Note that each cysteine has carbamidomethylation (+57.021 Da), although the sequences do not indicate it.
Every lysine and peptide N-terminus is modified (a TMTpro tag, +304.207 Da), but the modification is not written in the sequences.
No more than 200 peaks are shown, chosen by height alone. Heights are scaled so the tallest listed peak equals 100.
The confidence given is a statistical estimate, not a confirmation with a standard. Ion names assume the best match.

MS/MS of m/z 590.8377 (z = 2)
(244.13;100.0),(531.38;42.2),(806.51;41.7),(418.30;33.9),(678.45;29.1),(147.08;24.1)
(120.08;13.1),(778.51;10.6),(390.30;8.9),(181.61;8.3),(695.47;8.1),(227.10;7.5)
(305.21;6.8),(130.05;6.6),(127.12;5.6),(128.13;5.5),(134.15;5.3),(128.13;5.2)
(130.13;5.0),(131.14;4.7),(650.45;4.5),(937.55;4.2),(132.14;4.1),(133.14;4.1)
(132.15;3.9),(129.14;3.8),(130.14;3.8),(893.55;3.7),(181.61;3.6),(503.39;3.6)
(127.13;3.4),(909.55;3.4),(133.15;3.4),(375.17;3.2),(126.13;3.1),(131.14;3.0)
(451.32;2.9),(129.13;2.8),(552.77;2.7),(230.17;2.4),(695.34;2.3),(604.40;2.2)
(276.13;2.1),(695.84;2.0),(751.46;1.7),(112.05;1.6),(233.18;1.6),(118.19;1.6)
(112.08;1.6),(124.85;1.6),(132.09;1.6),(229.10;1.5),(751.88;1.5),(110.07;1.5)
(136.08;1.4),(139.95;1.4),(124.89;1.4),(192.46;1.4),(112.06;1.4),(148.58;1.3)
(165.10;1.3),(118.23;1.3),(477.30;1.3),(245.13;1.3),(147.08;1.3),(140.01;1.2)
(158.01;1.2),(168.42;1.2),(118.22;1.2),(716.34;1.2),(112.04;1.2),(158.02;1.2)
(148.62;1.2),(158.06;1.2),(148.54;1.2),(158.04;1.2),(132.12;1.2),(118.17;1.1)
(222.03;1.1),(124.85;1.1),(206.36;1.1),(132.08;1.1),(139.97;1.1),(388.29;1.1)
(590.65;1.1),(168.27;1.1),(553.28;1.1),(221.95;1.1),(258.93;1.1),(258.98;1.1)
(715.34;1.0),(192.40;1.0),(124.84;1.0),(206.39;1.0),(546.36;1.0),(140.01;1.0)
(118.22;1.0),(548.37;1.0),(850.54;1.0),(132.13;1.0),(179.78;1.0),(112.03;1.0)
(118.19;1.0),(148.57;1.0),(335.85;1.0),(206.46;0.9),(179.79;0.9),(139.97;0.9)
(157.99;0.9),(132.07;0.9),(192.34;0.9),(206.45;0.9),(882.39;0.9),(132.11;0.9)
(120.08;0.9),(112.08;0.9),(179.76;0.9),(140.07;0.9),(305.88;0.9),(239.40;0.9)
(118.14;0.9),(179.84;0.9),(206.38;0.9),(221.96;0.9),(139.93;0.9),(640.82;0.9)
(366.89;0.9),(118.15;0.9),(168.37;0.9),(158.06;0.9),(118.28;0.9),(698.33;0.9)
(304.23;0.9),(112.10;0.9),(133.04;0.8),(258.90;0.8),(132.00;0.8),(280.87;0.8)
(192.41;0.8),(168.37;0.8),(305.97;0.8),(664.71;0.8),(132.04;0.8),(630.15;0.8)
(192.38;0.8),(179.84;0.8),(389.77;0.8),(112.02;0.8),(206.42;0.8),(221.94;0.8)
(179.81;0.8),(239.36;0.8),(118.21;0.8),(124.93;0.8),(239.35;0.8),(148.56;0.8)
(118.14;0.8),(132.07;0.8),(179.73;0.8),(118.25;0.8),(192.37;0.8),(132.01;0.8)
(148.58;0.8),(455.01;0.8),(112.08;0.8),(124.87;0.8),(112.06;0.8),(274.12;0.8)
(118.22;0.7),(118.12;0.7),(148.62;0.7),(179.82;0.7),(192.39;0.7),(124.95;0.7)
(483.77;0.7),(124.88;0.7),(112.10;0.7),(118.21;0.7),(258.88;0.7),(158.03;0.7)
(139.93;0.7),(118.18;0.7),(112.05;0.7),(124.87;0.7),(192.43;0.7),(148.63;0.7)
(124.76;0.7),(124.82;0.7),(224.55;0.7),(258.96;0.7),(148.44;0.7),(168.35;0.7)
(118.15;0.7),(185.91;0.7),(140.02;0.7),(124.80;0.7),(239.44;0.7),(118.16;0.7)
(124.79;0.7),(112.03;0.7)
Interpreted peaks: 120.08 immonium F, 126.13 tag reporter, 127.12 tag reporter, 127.13 tag reporter, 128.13 tag reporter, 128.13 tag reporter, 129.13 tag reporter, 129.14 tag reporter, 130.13 tag reporter, 130.14 tag reporter, 131.14 tag reporter, 131.14 tag reporter, 132.14 tag reporter, 132.15 tag reporter, 133.14 tag reporter, 133.15 tag reporter, 134.15 tag reporter, 147.08 y1, 227.10 y2-NH3, 229.10 int. MP, 244.13 y2, 245.13 y2 isotope, 276.13 int. FQ, 305.21 tag ion, 375.17 y3, 390.30 a1, 418.30 b1, 503.39 a2, 531.38 b2, 650.45 a3, 678.45 b3, 778.51 a4, 806.51 b4, 909.55 a5, 937.55 b5
Proposed sequence: LIFQMPQ
Certainty: high, 95%
Mods: only the fixed ones; Formula: C49[13C]7H90N10[15N]2O13S; Monoisotopic mass: 1179.6647 Da; Mass error: -3.2 ppm; Matched intensity: 68%; Observed mass: 1179.661 Da; Residues the ladder does not order: none

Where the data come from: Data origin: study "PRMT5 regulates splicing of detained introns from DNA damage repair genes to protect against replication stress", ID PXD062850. The biological source of the sample is Homo sapiens. Sample details: material: Merkel cell carcinoma cells. Protease used: trypsin. Mass spectrometer Orbitrap Eclipse, fragmentation HCD.